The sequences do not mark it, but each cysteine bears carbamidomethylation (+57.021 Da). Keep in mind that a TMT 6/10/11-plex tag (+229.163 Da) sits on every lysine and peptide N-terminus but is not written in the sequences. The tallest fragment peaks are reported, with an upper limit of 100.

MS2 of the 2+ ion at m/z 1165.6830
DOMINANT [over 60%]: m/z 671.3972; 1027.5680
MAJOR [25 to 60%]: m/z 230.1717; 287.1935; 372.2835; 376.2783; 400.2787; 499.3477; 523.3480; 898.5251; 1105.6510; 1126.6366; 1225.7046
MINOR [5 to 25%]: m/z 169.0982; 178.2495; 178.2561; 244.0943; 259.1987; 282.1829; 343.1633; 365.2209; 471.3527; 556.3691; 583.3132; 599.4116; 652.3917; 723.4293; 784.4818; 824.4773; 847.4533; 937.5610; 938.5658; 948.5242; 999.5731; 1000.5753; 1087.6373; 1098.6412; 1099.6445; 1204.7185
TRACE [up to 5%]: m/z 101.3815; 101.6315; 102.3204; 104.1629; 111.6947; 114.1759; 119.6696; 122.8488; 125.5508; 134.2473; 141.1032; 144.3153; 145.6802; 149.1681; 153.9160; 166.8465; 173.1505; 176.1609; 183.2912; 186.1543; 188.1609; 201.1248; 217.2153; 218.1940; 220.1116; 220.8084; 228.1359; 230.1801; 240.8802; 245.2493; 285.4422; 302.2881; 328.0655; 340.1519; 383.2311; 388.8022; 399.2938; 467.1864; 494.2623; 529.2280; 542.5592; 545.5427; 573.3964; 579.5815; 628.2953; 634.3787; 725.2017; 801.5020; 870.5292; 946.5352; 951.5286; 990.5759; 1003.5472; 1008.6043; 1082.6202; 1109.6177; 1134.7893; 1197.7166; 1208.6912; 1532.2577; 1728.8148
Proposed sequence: GIVGDLNEVVPALTAEFK
Assignment confidence: 0.99
Modifications: only the fixed ones
Share of listed intensity explained: 79%
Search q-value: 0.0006
Protein: Electron transfer flavoprotein alpha/beta-subunit (Dhaf_2775, B8FX80)
Protein's organism: Desulfitobacterium hafniense
Neutral mass: 2329.351 Da
Specificity: one end was not made by the enzyme
Fragment annotation:
141.1032,int PA-CO
169.0982,int PA
228.1359,int LN
230.1717,whole tag
244.0943,int NE
259.1987,a1
282.1829,int PAL
287.1935,b1
343.1633,int DLN
372.2835,a2
376.2783,y1
383.2311,int PALT
400.2787,b2
471.3527,a3
499.3477,b3
523.3480,y2
556.3691,b4
583.3132,int PALTAE
634.3787,y3-H2O
652.3917,y3
671.3972,b5
723.4293,y4
784.4818,b6
824.4773,y5
870.5292,a7
898.5251,b7
937.5610,y6
938.5658,y6 iso1
999.5731,a8
1000.5753,a8 iso1
1008.6043,y7
1027.5680,b8
1087.6373,y8-H2O
1098.6412,a9
1105.6510,y8
1109.6177,b9-NH3
1126.6366,b9
1197.7166,a10
1204.7185,y9
1208.6912,b10-NH3
1225.7046,b10

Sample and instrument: Derived from Desulfitobacterium hafniense DCB-2. Sample conditions: strain: DCB-2; material: cells; extract: OFF-Gel peptide fraction; fraction: 01. Proteins were proteolysed with trypsin. Measured on Orbitrap Fusion Lumos (HCD).